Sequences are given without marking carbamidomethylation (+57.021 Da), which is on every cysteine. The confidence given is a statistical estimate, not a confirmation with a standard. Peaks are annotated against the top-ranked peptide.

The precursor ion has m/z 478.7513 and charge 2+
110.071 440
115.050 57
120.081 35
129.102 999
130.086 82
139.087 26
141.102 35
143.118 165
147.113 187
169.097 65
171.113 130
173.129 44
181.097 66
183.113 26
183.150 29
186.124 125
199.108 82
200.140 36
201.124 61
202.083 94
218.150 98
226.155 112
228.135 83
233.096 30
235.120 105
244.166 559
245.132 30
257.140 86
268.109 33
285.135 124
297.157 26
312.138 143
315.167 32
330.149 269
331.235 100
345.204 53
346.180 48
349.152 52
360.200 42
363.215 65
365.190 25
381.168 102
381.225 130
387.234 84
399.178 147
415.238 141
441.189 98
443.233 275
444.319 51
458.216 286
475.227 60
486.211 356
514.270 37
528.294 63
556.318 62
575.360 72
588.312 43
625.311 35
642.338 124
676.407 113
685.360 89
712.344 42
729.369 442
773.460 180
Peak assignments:
110.071,Imm-H
115.050,b(2)
120.081,Imm-F
129.102,y(1)-H2O
130.086,y(1)-NH3
147.113,y(1)
200.140,a(3)
226.155,y(2)-H2O
228.135,b(3)
244.166,y(2)
297.157,b(4)-H2O
315.167,b(4)
349.152,int(SNF)
363.215,y(3)-H2O
365.190,y(6)²⁺
381.225,y(3)
399.178,int(NFH)
486.211,int(SNFH)
528.294,y(4)
625.311,y(5)-NH3
642.338,y(5)
712.344,y(6)-NH3
729.369,y(6)
Best hit: GGLSNFHPK
Confidence in the match: 0.99
Other candidates: none
PTMs: none
Mass error: +0.5 ppm
Share of listed intensity explained: 52%
Cleavages seen: 7 of 8
From protein: 3-oxoacyl-(Acyl carrier protein) synthase III (fabH2, D5RCS7)
Residues: 178-186
Precursor neutral mass: 955.488 Da

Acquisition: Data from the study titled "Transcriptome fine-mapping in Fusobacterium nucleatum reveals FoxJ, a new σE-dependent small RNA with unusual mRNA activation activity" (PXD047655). The sample analysed here came from Fusobacterium nucleatum subsp. nucleatum ATCC 23726. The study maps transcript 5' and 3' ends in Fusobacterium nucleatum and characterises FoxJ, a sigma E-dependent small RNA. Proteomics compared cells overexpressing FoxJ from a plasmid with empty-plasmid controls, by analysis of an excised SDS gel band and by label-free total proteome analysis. Sample details: strain: ATCC 23726; material: cells; genome: NZ_CP028109.1. The digestion used trypsin. Instrument: Orbitrap Fusion; fragmentation: HCD.